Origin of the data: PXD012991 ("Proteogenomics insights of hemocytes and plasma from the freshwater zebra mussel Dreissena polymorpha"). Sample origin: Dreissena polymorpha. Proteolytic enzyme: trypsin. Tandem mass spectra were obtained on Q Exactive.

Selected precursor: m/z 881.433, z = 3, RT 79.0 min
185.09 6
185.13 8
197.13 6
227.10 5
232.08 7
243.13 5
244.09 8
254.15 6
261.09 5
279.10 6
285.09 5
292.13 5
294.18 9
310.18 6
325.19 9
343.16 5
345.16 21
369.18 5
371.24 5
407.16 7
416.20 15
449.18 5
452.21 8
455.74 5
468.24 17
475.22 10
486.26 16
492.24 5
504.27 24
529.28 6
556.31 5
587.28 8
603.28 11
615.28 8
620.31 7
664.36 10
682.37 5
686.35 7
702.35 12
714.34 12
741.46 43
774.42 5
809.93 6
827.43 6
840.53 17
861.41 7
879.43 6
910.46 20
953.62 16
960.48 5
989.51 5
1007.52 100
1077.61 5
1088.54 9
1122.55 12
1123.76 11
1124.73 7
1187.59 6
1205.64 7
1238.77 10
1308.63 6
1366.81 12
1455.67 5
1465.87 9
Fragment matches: 294.18 is y2, 197.13 is y3++, 556.31 is y4, 910.46 is y7, 455.74 is y7++, 1007.52 is y8, 504.27 is y8++, 1122.55 is y9, 1308.63 is y10, 1455.67 is y11, 486.26 is b4, 682.37 is b6, 960.48 is b8, 1088.54 is b9, 1187.59 is b10, 989.51 is y8-H2O, 369.18 is b3-H2O, 185.09 is b3-H2O++, 468.24 is b4-H2O, 664.36 is b6-H2O, 827.43 is b7-H2O, 227.10 is int(PE), 244.09 is int(DQ), 279.10 is int(YD), 292.13 is int(QY), 343.16 is int(DQV), 407.16 is int(YDQ), 449.18 is int(FWD), 452.21 is int(PPEQ), 475.22 is int(PVYD), 603.28 is int(PVYDQ), 615.28 is int(PPEQY), 714.34 is int(PPEQYV)
Sequences that fit:
* EEKVPVYDQVFWDPPEQYVFK (0.99)
Mods: none
Matched intensity: 56%
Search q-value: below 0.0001
Residues whose order the peaks leave open: E1-V4, P5-V6, Y7-D8, P15-Q17, F20-K21